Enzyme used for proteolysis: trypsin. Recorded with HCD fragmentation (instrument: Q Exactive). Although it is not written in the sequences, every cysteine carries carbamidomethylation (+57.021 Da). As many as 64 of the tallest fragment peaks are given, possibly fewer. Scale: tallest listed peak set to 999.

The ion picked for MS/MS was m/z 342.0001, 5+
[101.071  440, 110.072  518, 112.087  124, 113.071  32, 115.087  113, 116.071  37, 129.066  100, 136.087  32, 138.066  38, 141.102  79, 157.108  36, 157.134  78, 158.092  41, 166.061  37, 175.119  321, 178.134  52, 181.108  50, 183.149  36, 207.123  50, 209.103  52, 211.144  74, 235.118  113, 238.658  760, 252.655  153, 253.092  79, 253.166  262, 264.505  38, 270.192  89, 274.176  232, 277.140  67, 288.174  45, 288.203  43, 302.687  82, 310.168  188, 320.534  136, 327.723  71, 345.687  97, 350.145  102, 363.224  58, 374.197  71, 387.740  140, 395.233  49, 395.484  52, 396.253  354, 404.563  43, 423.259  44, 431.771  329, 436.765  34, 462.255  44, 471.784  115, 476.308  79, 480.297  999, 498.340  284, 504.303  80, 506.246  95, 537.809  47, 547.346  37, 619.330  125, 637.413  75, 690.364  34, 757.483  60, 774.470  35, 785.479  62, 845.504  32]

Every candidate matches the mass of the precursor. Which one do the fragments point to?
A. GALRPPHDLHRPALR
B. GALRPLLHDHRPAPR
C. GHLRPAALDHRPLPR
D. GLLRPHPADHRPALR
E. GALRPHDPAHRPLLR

E - GALRPHDPAHRPLLR. Series b and y, matched ions: 5 for A, 3 for B, 2 for C, 2 for D and 13 for E.

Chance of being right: 99%
Explained peaks: 175.119: y1 | 288.203: y2 | 498.340: y4 | 327.723: y5^2 | 396.253: y6^2 | 264.505: y6^3 | 431.771: y7^2 | 480.297: y8^2 | 320.534: y8^3 | 537.809: y9^2 | 404.563: y10^3 | 129.066: b2 | 374.197: b7^2 | 157.108: y1-18 | 158.092: y1-17 | 270.192: y2-18 | 637.413: y5-17 | 774.470: y6-17 | 387.740: y6-17^2 | 845.504: y7-17 | 423.259: y7-17^2 | 471.784: y8-17^2 | 101.071: a2 | 181.108: int(AH-28) | 183.149: int(PL-28) | 207.123: int(PH-28) | 209.103: int(AH) | 211.144: int(PL) | 235.118: int(PH) | 253.092: int(HD) | 350.145: int(PHD) | 462.255: int(PAHR) | 504.303: int(LRPH) | 506.246: int(RPHD) | 110.072: immonium H | 112.087: immonium R-17